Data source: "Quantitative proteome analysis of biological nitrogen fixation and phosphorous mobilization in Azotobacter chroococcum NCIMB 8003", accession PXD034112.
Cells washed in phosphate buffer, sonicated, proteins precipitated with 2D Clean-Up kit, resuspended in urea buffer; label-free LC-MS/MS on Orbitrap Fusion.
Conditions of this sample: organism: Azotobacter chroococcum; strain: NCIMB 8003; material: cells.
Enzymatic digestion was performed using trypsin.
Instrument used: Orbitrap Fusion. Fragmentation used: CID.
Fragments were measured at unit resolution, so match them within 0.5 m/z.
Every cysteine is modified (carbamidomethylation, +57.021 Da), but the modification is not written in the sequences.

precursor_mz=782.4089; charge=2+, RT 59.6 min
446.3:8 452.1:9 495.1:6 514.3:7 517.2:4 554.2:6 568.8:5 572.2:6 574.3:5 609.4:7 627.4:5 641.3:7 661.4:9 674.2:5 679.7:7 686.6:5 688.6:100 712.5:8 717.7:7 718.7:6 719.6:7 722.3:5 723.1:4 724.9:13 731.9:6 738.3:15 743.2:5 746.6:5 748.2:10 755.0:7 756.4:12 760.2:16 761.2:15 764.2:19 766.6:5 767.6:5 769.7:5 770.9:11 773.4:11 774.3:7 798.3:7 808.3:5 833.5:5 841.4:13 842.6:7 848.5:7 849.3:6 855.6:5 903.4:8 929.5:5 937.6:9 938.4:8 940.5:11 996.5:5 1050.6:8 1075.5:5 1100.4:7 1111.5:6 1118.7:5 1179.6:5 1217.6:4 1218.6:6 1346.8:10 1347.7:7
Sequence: STPVELEFSQVEKA
Reliability: secure, 99%
Chemical formula: C69H110N16O25 | Calculated monoisotopic mass: 1562.7828 Da | Precursor mass error: +13.1 ppm | Explained intensity: 41% | Cleavages seen: 10 of 13 | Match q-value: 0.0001 | Order not fixed by the main ion series: S1-T2, P3-V4, K13-A14
What each peak is: 688.6 is y12^2; 738.3 is b7-H2O; 756.4 is b7; 773.4 is p-H2O^2; 1346.8 is b12; 937.6 is y8; 661.4 is y6; 903.4 is b8; 446.3 is y4; 1050.6 is y9; 609.4 is b6-H2O; 1347.7 is b12 isotope; 514.3 is b5; 574.3 is y5; 1179.6 is y10; 627.4 is b6; 1118.7 is b10; 1217.6 is b11